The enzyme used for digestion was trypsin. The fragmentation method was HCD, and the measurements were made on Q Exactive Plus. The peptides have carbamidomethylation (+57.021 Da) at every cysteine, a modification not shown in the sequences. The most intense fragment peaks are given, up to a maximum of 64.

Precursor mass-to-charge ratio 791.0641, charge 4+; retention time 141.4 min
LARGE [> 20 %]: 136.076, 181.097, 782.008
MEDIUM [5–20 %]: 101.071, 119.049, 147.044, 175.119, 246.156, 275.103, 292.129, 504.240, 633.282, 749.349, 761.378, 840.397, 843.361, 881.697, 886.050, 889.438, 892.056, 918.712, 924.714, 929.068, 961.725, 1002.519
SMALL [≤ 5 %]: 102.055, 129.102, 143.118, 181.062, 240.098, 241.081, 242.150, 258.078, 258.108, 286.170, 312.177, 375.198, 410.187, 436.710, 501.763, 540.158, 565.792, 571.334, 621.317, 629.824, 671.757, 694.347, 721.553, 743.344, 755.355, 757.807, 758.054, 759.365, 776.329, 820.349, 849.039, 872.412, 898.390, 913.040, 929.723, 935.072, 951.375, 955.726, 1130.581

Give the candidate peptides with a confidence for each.
YQEDS(ph)DPERS(ph)DYEEQQLQKEEEAR (very likely)

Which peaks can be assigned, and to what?
136.08: Imm-Y, 782.01: y18^3, 292.13: b2, 246.16: y2, 889.44: y7, 275.10: b2-NH3, 761.38: y6, 633.28: y5, 175.12: y1, 1002.52: y8, 840.40: y13^2, 101.07: Imm-Q, 504.24: y4, 694.35: y11^2, 102.06: Imm-E, 375.20: y3, 501.76: y8^2, 240.10: int QE-H2O, 1130.58: y9, 242.15: int QL, 629.82: y10^2, 872.41: y7-NH3, 436.71: y7-NH3^2, 258.11: int QE, 820.35: y19^3, 565.79: y9^2

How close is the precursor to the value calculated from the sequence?
The calculated m/z equals 791.0619; accordingly, the error equals +2.8 ppm.